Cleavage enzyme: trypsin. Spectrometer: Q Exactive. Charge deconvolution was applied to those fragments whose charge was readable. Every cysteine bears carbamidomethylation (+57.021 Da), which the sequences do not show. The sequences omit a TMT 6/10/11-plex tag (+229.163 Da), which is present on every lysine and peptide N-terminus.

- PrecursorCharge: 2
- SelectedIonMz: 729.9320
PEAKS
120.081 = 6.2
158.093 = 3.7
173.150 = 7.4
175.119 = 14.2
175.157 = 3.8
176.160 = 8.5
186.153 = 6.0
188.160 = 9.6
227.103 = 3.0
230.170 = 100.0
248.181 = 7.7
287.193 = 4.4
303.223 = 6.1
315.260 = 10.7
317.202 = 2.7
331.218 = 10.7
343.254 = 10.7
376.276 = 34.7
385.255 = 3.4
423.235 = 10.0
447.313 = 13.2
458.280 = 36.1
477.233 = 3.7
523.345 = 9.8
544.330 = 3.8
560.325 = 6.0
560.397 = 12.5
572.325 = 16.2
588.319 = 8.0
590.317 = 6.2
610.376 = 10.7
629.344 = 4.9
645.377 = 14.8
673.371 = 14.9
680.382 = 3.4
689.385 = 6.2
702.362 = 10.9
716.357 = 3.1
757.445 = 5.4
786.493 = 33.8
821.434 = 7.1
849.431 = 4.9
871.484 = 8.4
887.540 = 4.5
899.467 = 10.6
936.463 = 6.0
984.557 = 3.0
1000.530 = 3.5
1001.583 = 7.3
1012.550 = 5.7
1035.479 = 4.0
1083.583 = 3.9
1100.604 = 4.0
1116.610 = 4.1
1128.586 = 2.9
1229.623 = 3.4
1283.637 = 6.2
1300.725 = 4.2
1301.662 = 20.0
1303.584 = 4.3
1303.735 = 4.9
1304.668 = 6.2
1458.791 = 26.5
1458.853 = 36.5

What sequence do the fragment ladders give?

The 2+ precursor at m/z 729.9320 corresponds to a neutral mass of 1457.849 Da.

We read the y series from the C-terminus, starting from water plus a proton (19.018):
y1 376.276: +357.258 = K(+229.16)
y2 447.313: +71.037 = A
y3 560.397: +113.084 = L/I
y5 786.493: +226.096 = a gap consistent with E + P
y6 887.540: +101.047 = T
y7 1001.583: +114.043 = N
y8 1116.610: +115.027 = D
MH+ exceeds the last y ion by 342.25, corresponding to L/I with the terminal +229.16

b ladder, read from the N-terminal end, beginning with a proton (1.007):
b1 343.254: +342.247 = L/I with the terminal +229.16
b2 458.280: +115.026 = D
b3 572.325: +114.045 = N
b4 673.371: +101.046 = T
b6 899.467: +226.096 = a gap consistent with E + P
b7 1012.550: +113.083 = L/I
b8 1083.583: +71.033 = A
Last b ion to whole peptide (MH+, less water): 357.26 = K(+229.16)

These singly charged ions give only part of the sequence: LDNT<gap 226.096>LAK. I and L are not distinguished.

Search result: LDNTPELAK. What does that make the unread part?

Gap 226.096 -> PE (226.095)
Total: 1457.850 Da calculated, 1457.849 Da from the precursor.

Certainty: 0.99
Peak labels: intact tag 230.17, a(1) 315.26, b(1) 343.25, y(1) 376.28, y(2) 447.31, b(2) 458.28, a(3) 544.33, y(3) 560.40, b(3) 572.33, a(4) 645.38, b(4) 673.37, y(5) 786.49, y(6) 887.54, b(6) 899.47, y(7)-NH3 984.56, y(7) 1001.58, b(7) 1012.55, b(8) 1083.58, y(8) 1116.61, parent 1458.85